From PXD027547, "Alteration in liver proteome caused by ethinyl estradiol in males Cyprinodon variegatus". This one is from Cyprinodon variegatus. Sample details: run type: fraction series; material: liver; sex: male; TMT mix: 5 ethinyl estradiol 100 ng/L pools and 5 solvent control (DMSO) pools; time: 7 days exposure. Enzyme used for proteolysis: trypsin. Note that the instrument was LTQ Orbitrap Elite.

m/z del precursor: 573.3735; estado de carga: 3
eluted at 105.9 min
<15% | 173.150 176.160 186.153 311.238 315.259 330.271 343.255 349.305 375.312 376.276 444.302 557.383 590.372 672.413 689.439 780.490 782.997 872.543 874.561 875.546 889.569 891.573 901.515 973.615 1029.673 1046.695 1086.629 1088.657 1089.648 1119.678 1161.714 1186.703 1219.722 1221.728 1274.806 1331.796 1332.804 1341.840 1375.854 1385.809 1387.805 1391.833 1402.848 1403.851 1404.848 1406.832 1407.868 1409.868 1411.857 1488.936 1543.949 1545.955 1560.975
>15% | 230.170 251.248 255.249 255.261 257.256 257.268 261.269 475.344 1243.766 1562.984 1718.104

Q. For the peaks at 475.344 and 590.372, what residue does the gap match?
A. Observed difference: 115.028. Matching residue: aspartate (D). Residue mass: 115.027.

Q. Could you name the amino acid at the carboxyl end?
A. It is lysine (K).

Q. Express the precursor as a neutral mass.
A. 1717.099 Da, obtained as 3 × (m/z − 1.00728).

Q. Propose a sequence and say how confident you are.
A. (tmt)-LTLDK(tmt)VDVK(tmt)
Match confidence: firm

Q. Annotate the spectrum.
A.
y1 376.276
y2 475.344
y3 590.372
y4 689.439
y5 1046.695
y6 1161.714
y7 1274.806
y8 1375.854
b1 343.255
b2 444.302
b3 557.383
b4 672.413
b5 1029.673
b7 1243.766
a1 315.259
precursor 1718.104
cleaved tag 230.170

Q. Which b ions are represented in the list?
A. b1, b2, b3, b4, b5 and b7.